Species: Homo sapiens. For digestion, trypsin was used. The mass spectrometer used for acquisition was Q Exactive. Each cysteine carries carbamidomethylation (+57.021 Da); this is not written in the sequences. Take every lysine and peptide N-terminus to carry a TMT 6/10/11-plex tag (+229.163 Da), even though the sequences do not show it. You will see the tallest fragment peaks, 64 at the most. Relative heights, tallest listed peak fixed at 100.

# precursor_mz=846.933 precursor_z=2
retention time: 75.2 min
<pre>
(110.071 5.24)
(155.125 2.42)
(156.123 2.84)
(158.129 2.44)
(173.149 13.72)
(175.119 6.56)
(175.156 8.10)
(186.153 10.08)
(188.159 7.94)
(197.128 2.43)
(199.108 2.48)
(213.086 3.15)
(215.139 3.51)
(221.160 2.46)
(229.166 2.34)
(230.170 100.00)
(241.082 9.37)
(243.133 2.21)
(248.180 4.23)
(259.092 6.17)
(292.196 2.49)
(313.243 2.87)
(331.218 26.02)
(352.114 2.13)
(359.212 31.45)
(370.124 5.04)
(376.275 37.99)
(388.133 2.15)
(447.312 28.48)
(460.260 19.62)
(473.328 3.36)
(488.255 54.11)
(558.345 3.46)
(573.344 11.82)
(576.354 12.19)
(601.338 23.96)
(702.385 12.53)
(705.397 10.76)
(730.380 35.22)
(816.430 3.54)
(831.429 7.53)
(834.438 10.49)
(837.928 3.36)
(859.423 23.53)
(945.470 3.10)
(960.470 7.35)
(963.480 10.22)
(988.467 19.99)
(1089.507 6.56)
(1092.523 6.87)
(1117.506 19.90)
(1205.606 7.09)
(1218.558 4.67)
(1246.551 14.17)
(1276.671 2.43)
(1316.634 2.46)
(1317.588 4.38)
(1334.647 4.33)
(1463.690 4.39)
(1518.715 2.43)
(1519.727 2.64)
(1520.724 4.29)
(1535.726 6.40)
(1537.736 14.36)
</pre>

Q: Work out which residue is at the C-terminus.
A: That is lysine (K).

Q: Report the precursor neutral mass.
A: Using (m/z − 1.00728) × 2, the mass is 1691.851 Da.

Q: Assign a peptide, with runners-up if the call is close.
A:
#1 EQ[Deamidated]LEEEEEAK: very high

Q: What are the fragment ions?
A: 376.275 -> y1; 447.312 -> y2; 576.354 -> y3; 705.397 -> y4; 834.438 -> y5; 963.480 -> y6; 1092.523 -> y7; 1205.606 -> y8; 1334.647 -> y9; 359.212 -> b1; 488.255 -> b2; 601.338 -> b3; 730.380 -> b4; 859.423 -> b5; 988.467 -> b6; 1117.506 -> b7; 1246.551 -> b8; 1317.588 -> b9; 558.345 -> y3-H2O; 816.430 -> y5-H2O; 945.470 -> y6-H2O; 1316.634 -> y9-H2O; 331.218 -> a1; 460.260 -> a2; 573.344 -> a3; 702.385 -> a4; 831.429 -> a5; 960.470 -> a6; 1089.507 -> a7; 1218.558 -> a8; 837.928 -> parent-H2O^2; 215.139 -> int Q[Deamidated]L-CO; 241.082 -> int EE-H2O; 243.133 -> int Q[Deamidated]L; 259.092 -> int EE; 370.124 -> int EEE-H2O; 388.133 -> int EEE; 230.170 -> cleaved tag

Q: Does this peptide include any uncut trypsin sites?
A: Missed cleavages: none.